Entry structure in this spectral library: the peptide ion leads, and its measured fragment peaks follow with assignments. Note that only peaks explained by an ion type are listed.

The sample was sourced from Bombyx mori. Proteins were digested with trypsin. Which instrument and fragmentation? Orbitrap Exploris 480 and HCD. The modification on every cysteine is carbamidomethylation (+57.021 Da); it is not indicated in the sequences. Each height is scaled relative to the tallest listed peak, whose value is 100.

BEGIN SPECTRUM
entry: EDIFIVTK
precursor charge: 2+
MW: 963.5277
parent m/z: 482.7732
#mass,Height,assignment
120.081,100,immonium F
129.102,18,y1-H2O
130.086,13,y1-NH3
147.113,23,y1
248.161,18,y2
347.230,13,y3
460.314,10,y4
474.262,15,precursor-NH3^2+
607.384,11,y5
END SPECTRUM
Confidence: near certain, 99%

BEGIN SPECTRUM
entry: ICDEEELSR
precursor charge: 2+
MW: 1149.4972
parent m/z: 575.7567
#mass,Height,assignment
133.043,16,immonium C(cam)
175.119,12,y1
245.124,4,y2-NH3
246.128,12,a2
262.152,11,y2
274.122,15,b2
276.065,15,CD internal
375.236,15,y3
389.149,4,b3
405.108,7,CDE internal
503.164,5,DEEE internal
504.279,18,y4
510.209,4,y8-H2O^2+
519.214,6,y8^2+
633.322,25,y5
744.355,9,y6-H2O
762.364,40,y6
859.384,4,y7-H2O
877.391,100,y7
1019.413,5,y8-H2O
1020.400,7,y8-NH3
1037.422,72,y8
END SPECTRUM
Confidence: near certain, 99%

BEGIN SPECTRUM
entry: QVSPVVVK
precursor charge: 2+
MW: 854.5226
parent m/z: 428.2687
#mass,Height,assignment
101.071,19,a1
129.102,100,y1-H2O
130.087,49,y1-NH3
147.113,92,y1
200.140,48,a2
246.182,43,y2
271.189,45,y5^2+
284.161,26,VSP internal
296.197,30,PVV internal
345.250,33,y3
383.227,29,VSPV internal
419.264,32,precursor-H2O^2+
444.319,19,y4
493.278,36,b5-H2O
541.371,44,y5
592.346,38,b6-H2O
628.404,56,y6
END SPECTRUM
Confidence: near certain, 99%

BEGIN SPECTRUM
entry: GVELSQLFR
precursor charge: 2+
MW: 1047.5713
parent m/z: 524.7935
#mass,Height,assignment
120.081,56,immonium F
129.102,100,a2
157.097,42,b2
158.093,4,y1-NH3
175.119,22,y1
201.124,5,LS internal
216.098,11,SQ internal
286.141,14,b3
305.158,5,y2-NH3
322.188,12,y2
329.184,5,LSQ internal
435.272,11,y3
563.334,9,y4
650.364,42,y5
763.448,35,y6
892.491,38,y7
END SPECTRUM
Confidence: near certain, 99%